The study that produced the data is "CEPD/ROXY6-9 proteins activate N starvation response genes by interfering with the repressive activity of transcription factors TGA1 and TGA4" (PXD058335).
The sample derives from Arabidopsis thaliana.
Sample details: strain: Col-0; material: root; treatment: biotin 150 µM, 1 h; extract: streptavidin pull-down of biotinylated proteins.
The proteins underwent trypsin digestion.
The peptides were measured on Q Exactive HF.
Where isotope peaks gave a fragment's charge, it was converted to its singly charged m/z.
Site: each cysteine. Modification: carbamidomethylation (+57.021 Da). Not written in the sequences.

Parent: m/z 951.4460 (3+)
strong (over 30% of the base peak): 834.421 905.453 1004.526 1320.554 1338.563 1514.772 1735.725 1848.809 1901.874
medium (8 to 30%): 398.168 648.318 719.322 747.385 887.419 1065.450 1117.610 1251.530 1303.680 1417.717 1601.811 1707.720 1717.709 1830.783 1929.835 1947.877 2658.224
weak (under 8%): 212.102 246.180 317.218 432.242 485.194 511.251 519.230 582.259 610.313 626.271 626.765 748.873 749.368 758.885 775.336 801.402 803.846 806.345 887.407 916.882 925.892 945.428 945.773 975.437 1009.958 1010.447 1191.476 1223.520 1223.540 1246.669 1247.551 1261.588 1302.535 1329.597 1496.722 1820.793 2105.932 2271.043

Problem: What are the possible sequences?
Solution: GHSSNVHSVCWSPNGELVASVSEDAVK (0.99)

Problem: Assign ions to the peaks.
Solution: 212.102 (int(PN)), 246.180 (y2), 317.218 (y3), 398.168 (int(PNGE)), 432.242 (y4), 511.251 (int(PNGEL)), 582.259 (b6), 626.271 (b11(2+)), 648.318 (y6), 719.322 (b7), 747.385 (y7), 748.873 (y15-18(2+)), 749.368 (y15-17(2+)), 775.336 (b14(2+)), 801.402 (y16(2+)), 803.846 (b15(2+)), 806.345 (b8), 834.421 (y8), 887.407 (b9-18), 905.453 (y9), 945.428 (precursor-18(3+)), 945.773 (precursor-17(3+)), 1004.526 (y10), 1009.958 (b19(2+)), 1065.450 (b10), 1117.610 (y11), 1223.540 (a11), 1246.669 (y12), 1251.530 (b11), 1303.680 (y13), 1320.554 (b12-18), 1338.563 (b12), 1417.717 (y14), 1514.772 (y15), 1601.811 (y16), 1707.720 (a16), 1717.709 (b16-18), 1735.725 (b16), 1830.783 (b17-18), 1848.809 (b17), 1947.877 (b18), 2105.932 (b20), 2271.043 (y21), 2658.224 (y25)

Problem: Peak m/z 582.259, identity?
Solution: m/z 582.259 = b6; the first 6 residues (GHSSNV), charge 1+.